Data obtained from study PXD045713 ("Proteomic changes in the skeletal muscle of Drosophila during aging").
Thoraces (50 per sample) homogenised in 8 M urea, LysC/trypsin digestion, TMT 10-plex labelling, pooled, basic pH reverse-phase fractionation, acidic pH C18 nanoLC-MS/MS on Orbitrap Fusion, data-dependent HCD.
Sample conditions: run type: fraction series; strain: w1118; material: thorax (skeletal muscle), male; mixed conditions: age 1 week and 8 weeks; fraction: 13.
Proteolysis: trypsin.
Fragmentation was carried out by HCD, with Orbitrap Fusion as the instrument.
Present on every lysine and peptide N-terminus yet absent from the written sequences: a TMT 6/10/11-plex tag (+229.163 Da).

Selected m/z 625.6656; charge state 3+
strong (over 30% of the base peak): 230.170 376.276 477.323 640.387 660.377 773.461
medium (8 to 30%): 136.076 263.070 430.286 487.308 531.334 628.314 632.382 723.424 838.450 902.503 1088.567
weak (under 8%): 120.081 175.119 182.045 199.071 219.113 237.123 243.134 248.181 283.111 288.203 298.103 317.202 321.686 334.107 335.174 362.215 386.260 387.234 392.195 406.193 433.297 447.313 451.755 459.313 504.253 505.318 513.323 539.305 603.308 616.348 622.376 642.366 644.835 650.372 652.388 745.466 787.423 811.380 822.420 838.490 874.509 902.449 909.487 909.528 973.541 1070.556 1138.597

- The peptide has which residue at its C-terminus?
  K (lysine).

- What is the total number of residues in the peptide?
  Residue count: 12.

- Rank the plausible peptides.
  * SLTEIEADM(ox)YTK (0.99)

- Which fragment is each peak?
  imm Y 136.076, tag ion 230.170, internal-EI 243.134, internal-DM(ox) 263.070, b1 317.202, internal-ADM(ox) 334.107, y1 376.276, b2 430.286, y2-H2O 459.313, y2 477.323, b3-H2O 513.323, b3 531.334, y3-H2O 622.376, a4 632.382, y3 640.387, b4-H2O 642.366, b4 660.377, y4-CH4SO 723.424, a5 745.466, b5 773.461, y4 787.423, y5-CH4SO 838.450, a6 874.509, y5 902.449, b6 902.503, y6-CH4SO 909.487, b7 973.541, b8-H2O 1070.556, b8 1088.567

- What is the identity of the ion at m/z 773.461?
  m/z 773.461: b5, the first 5 residues (SLTEI), charge 1+.